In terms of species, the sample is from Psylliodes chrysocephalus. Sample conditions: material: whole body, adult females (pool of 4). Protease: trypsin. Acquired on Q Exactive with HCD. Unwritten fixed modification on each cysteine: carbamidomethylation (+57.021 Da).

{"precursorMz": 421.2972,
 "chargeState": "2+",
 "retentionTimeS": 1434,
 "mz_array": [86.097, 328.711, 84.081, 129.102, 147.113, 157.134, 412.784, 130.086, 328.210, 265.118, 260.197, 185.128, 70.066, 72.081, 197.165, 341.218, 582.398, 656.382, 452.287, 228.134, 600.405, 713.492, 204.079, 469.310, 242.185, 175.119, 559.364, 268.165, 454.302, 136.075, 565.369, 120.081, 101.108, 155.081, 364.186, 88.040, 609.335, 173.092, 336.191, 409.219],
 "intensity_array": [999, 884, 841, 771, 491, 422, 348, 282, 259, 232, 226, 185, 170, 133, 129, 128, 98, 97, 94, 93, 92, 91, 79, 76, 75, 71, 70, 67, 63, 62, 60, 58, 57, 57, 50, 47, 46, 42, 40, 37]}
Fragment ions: K-NH3 immonium (84.08) | L/I immonium (86.10) | a1 (101.11) | y1-H2O (129.10) | y1-NH3 (130.09) | y1 (147.11) | b2 (242.19) | y2 (260.20) | internal LNI (341.22) | p-NH3++ (412.78) | b4-NH3 (452.29) | internal LNII (454.30) | b4 (469.31) | b5-NH3 (565.37) | b5 (582.40) | y5 (600.41) | y6 (713.49)
Candidate sequences:
- KLNIIIK, probable
Mods: none
Formula: C40H76N10O9
Backbone bonds with an ion: 5 of 6
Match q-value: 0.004
Observed mass: 840.580 Da
Peptide ends: one end was not made by the enzyme
Residues whose order the peaks leave open: N3-I4